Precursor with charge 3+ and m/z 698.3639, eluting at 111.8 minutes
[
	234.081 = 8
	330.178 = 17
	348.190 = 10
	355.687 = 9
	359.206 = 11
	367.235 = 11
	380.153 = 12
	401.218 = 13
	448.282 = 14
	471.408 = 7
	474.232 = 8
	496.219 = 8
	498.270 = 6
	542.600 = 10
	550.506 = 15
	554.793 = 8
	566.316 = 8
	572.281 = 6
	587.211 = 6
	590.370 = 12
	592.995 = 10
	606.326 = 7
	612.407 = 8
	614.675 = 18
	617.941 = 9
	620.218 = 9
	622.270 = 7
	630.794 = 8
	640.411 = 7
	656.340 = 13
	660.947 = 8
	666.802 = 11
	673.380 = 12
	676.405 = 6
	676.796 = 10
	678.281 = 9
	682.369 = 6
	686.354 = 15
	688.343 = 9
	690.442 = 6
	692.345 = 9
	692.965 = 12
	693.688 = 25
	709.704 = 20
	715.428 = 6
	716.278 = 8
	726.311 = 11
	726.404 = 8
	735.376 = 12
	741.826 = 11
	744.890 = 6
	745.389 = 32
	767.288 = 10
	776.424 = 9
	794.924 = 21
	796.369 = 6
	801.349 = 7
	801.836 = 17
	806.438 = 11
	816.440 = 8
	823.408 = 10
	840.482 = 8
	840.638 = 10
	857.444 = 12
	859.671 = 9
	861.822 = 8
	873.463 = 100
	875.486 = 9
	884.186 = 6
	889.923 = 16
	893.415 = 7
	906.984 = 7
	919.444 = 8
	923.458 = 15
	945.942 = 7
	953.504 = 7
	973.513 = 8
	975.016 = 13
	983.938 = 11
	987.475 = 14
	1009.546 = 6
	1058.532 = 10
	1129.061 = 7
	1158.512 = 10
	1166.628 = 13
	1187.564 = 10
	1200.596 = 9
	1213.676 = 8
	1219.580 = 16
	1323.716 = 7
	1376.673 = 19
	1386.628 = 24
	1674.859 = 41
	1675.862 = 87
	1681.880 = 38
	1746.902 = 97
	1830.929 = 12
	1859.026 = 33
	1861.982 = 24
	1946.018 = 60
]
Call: FSLASVLRPLQEESIM(+15.99)EK
Confidence: high, 90%
Other possibilities: n/a
Mods: oxidation on M16 | Chemical formula: C92H153N23O30S | Calculated mass: 2092.0874 Da | Mass error: -8.4 ppm | Taxon: Homo sapiens
What each peak is: 873.463 [y15(2+)] | 1946.018 [y17] | 1674.859 [y14] | 330.178 [b3-18] | 1219.580 [y10] | 401.218 [b4-18] | 348.190 [b3] | 1058.532 [y9-64] | 688.343 [y11(2+)] | 973.513 [y17(2+)] | 496.219 [y8-18(2+)] | 1323.716 [b12-18] | 744.890 [y12(2+)]

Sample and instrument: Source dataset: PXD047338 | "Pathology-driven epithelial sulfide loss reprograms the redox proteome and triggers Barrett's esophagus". Organism of origin: Homo sapiens. Experimental condition: material: esophageal biopsy. The digest was prepared with trypsin. Acquired on timsTOF Pro 2.